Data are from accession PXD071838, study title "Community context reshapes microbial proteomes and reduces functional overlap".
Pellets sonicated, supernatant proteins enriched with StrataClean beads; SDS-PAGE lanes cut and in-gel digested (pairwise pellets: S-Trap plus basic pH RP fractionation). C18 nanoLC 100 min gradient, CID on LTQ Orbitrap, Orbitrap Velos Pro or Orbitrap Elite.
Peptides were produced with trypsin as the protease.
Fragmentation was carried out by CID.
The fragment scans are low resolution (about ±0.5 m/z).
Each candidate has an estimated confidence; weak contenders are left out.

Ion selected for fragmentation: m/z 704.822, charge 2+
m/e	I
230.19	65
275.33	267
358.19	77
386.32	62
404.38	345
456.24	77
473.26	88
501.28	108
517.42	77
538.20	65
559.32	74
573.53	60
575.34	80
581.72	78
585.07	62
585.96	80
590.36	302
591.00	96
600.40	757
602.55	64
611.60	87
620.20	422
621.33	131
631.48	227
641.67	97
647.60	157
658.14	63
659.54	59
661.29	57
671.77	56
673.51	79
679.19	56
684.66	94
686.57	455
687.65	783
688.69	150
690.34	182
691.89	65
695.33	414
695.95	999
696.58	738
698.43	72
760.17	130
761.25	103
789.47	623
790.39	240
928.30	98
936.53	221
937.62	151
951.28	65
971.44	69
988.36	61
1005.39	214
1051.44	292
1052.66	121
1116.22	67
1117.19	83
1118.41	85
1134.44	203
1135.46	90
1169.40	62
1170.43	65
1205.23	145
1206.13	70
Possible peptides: {"DNQN(+0.98)FSANLEAGK": 0.98}
Modifications: deamidation on N4; Formula: C58H89N17O24; Calculated monoisotopic mass: 1407.6266 Da; Neutral mass: 1407.629 Da; Order not shown by the fragments: S6-A7, A11-K13
What each peak is:
y3: 275.33
y4: 404.38
y5: 517.42
y6: 631.48
y8: 789.47
y9: 936.53
y10: 1051.44
y11^2: 590.36
y12^2: 647.60
b2: 230.19
b3: 358.19
b4: 473.26
b5: 620.20
b9: 1005.39
b10: 1134.44
b4-NH3: 456.24
b6-NH3: 690.34
b7-H2O: 760.17
b9-NH3: 988.36
a6: 679.19
precursor-H2O^2: 695.95
b5 M+1: 621.33
y8 M+1: 790.39
y9 M+1: 937.62
b10 M+1: 1135.46